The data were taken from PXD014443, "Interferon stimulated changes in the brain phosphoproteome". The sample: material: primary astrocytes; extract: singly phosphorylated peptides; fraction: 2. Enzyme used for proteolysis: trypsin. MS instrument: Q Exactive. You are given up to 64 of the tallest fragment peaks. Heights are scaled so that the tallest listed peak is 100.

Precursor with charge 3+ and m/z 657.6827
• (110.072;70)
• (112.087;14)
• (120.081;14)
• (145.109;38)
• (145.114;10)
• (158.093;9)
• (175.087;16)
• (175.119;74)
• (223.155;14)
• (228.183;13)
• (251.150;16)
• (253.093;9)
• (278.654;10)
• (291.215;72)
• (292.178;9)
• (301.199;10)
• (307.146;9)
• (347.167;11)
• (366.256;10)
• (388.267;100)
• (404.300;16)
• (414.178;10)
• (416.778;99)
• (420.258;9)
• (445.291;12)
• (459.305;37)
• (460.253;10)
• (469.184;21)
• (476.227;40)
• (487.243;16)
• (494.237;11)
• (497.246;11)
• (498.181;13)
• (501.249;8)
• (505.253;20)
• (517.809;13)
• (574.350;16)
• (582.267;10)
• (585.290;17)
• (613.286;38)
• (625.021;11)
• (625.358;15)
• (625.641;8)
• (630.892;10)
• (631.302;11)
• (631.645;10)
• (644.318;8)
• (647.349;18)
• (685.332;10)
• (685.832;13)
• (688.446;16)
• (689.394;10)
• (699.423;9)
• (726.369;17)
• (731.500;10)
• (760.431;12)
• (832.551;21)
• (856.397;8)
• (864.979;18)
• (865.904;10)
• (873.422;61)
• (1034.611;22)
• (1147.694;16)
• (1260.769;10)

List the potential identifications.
{"[iTRAQ4plex]-S[Phospho]FDHLISDTK[iTRAQ4plex]APK[iTRAQ4plex]": "98%"}

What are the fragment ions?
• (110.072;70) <imm. H>
• (112.087;14) <unknown>
• (120.081;14) <imm. F>
• (145.109;38) <tag ion>
• (145.114;10) <unknown>
• (158.093;9) <unknown>
• (175.087;16) <unknown>
• (175.119;74) <unknown>
• (223.155;14) <int(HL-CO)>
• (228.183;13) <unknown>
• (251.150;16) <int(HL)>
• (253.093;9) <int(DH)>
• (278.654;10) <unknown>
• (291.215;72) <y1>
• (292.178;9) <unknown>
• (301.199;10) <unknown>
• (307.146;9) <b4-H3PO4 2+>
• (347.167;11) <unknown>
• (366.256;10) <y4 2+>
• (388.267;100) <y2>
• (404.300;16) <unknown>
• (414.178;10) <unknown>
• (416.778;99) <y5 2+>
• (420.258;9) <unknown>
• (445.291;12) <int(TK[iTRAQ4plex]A)>
• (459.305;37) <y3>
• (460.253;10) <unknown>
• (469.184;21) <unknown>
• (476.227;40) <b3-H3PO4>
• (487.243;16) <unknown>
• (494.237;11) <unknown>
• (497.246;11) <unknown>
• (498.181;13) <unknown>
• (501.249;8) <unknown>
• (505.253;20) <unknown>
• (517.809;13) <y7 2+>
• (574.350;16) <y8 2+>
• (582.267;10) <unknown>
• (585.290;17) <unknown>
• (613.286;38) <b4-H3PO4>
• (625.021;11) <precursor-H3PO4 3+>
• (625.358;15) <precursor-H3PO4 3+ 13C>
• (625.641;8) <unknown>
• (630.892;10) <y9 2+>
• (631.302;11) <unknown>
• (631.645;10) <unknown>
• (644.318;8) <unknown>
• (647.349;18) <unknown>
• (685.332;10) <unknown>
• (685.832;13) <unknown>
• (688.446;16) <unknown>
• (689.394;10) <unknown>
• (699.423;9) <y10 2+>
• (726.369;17) <b5-H3PO4>
• (731.500;10) <y4>
• (760.431;12) <unknown>
• (832.551;21) <y5>
• (856.397;8) <unknown>
• (864.979;18) <unknown>
• (865.904;10) <unknown>
• (873.422;61) <unknown>
• (1034.611;22) <y7>
• (1147.694;16) <y8>
• (1260.769;10) <y9>

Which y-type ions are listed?
y1, y2, y3, y4, y5, y7, y8, y9 and y10.

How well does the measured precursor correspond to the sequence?
A theoretical m/z of 657.6819 puts the error at +1.2 ppm.